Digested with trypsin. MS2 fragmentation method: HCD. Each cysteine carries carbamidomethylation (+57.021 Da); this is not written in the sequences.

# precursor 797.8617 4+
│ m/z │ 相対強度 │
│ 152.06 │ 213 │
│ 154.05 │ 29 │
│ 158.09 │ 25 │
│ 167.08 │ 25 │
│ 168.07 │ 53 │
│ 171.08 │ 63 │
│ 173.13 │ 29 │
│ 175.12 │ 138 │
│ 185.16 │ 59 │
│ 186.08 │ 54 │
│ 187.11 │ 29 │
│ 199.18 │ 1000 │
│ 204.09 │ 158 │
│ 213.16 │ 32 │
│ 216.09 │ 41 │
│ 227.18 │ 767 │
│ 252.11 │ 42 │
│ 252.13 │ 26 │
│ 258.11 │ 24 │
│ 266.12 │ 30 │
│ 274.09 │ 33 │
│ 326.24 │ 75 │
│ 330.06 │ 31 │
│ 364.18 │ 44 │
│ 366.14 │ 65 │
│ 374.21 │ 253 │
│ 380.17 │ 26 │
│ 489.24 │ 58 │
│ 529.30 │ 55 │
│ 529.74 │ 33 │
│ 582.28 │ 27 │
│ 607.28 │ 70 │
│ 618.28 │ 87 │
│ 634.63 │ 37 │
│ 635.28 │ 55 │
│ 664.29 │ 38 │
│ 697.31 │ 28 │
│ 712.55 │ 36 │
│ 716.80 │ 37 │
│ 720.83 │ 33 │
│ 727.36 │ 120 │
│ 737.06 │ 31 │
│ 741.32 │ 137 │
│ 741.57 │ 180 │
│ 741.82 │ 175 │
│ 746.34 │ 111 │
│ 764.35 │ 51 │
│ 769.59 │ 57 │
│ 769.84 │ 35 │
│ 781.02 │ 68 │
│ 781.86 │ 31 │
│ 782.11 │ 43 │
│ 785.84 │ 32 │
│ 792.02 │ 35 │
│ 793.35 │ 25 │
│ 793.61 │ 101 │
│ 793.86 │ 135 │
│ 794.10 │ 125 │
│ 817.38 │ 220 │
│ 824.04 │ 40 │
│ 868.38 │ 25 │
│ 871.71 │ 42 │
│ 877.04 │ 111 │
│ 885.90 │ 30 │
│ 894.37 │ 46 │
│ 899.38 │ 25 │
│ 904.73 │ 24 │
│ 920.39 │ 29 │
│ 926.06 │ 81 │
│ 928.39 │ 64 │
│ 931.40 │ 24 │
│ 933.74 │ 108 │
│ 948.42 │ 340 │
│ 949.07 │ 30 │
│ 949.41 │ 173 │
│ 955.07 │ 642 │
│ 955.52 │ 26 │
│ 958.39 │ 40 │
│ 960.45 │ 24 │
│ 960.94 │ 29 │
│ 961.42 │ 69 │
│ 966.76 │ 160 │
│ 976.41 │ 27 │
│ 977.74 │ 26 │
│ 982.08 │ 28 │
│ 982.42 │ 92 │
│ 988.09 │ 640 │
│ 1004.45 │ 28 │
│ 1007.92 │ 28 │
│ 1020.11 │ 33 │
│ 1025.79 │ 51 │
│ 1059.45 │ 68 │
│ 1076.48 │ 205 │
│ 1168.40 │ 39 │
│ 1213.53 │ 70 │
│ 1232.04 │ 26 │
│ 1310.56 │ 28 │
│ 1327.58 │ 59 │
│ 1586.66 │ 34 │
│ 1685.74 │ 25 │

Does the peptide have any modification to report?
Yes, the peptide carries oxidation on M5.

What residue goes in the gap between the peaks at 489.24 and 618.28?
gap=129.04; residue=glutamate (E); residue mass=129.04

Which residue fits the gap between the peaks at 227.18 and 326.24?
The peaks are 99.06 apart, matching valine (V) with residue mass 99.07.

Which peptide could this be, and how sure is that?
LLVSM[Oxidation]CQGNRDENQSINHQMAQEDAQR
Estimated confidence: confident, 99%
Alternatives: none

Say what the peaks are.
158.09 [y1-NH3]; 175.12 [y1]; 185.16 [LV-CO internal]; 187.11 [VS internal]; 199.18 [a2]; 213.16 [LV internal]; 227.18 [b2]; 252.11 [NH internal]; 258.11 [QE internal]; 266.12 [HQ internal]; 326.24 [b3]; 374.21 [y3]; 380.17 [NHQ internal]; 489.24 [y4]; 529.74 [y9-H2O++]; 607.28 [y10++]; 618.28 [y5]; 664.29 [y11++]; 720.83 [y12++]; 741.32 [y25++++]; 741.57 [y25++++ isotope]; 741.82 [y25++++ 2nd isotope]; 746.34 [y6]; 764.35 [y13++]; 769.59 [y26++++]; 769.84 [y26++++ isotope]; 781.02 [y20+++]; 781.86 [p-CH4SO++++]; 782.11 [p-CH4SO++++ isotope]; 793.61 [p-NH3++++]; 793.86 [p-NH3++++ isotope]; 794.10 [p-NH3++++ 2nd isotope]; 817.38 [y7]; 877.04 [y22+++]; 926.06 [y23+++]; 931.40 [y8-NH3]; 948.42 [y8]; 955.07 [y24+++]; 988.09 [y25+++]; 1025.79 [y26+++]; 1059.45 [y9-NH3]; 1076.48 [y9]; 1213.53 [y10]; 1310.56 [y11-NH3]; 1327.58 [y11]